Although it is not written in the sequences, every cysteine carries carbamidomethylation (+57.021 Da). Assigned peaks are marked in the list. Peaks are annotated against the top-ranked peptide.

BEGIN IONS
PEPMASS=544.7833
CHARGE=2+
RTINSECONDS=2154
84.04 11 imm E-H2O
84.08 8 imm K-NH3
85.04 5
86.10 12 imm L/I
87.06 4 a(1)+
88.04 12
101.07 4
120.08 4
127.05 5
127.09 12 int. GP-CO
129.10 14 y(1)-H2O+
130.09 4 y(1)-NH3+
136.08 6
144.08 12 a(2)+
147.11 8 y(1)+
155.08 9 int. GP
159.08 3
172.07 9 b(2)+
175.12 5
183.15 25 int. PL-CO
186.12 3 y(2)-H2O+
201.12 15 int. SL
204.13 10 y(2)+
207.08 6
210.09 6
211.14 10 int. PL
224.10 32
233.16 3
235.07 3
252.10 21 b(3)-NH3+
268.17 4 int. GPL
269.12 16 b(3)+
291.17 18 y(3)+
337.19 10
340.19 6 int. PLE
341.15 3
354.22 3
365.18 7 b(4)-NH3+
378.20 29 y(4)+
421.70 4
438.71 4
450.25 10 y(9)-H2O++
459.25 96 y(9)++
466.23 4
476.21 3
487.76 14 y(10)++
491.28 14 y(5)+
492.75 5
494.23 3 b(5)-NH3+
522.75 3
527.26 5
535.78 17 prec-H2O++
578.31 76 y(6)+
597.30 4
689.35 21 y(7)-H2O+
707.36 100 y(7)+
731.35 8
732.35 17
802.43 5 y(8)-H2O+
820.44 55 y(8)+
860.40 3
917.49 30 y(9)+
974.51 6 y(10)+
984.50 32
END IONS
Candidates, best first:
- NGPLESLSSGK | 99%
Mods: none; Matched intensity: 78%; Cleavages seen: 10 of 10; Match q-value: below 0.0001; Order not fixed by the main ion series: none

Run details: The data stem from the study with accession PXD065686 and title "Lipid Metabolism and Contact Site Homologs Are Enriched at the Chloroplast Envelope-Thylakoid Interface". The biological material was derived from Lathyrus oleraceus. Experimental condition: material: chloroplast membrane fraction; extract: sucrose gradient membrane fraction, in-gel tryptic digest. The protease here was trypsin. The measurements were made on Orbitrap Eclipse.